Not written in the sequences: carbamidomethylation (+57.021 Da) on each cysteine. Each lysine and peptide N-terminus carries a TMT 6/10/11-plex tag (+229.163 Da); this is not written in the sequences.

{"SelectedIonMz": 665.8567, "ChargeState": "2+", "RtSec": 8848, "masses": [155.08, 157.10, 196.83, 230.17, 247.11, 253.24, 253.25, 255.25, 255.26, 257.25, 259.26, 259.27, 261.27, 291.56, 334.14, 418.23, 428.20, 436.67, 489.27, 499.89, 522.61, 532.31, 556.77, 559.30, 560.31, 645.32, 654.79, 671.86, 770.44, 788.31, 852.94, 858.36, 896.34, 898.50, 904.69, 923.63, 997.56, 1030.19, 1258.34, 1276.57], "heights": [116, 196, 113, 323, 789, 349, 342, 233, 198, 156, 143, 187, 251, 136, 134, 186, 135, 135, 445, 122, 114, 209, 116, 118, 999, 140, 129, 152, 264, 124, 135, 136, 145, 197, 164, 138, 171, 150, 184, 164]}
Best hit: GMAAPLAGVSPM, 99%
Theoretical neutral mass: 1329.6988 Da
Precursor error: +0.1 ppm
Explained intensity: 43%
Bond coverage: 7 of 11
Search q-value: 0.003
Measured neutral mass: 1329.699 Da
Termini: one end was not made by the enzyme
Residues the ladder does not order: G1-M2, P5-L6, A7-G8, P11-M12
Annotation: [(230.17, "intact tag"), (247.11, "y2"), (334.14, "y3"), (418.23, "b2"), (489.27, "b3"), (532.31, "a4"), (560.31, "b4"), (770.44, "b6"), (898.50, "b8"), (997.56, "b9")]

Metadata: Sample species: Mytilus galloprovincialis. Sample conditions: material: oocytes; multiplexed conditions: seawater control, DMSO 1.5 M, ethylene glycol 1.5 M, each cryoprotectant with flash freezing or monitored slow freezing; fraction: 6. Proteins were digested with trypsin. Acquisition instrument: LTQ Orbitrap Elite.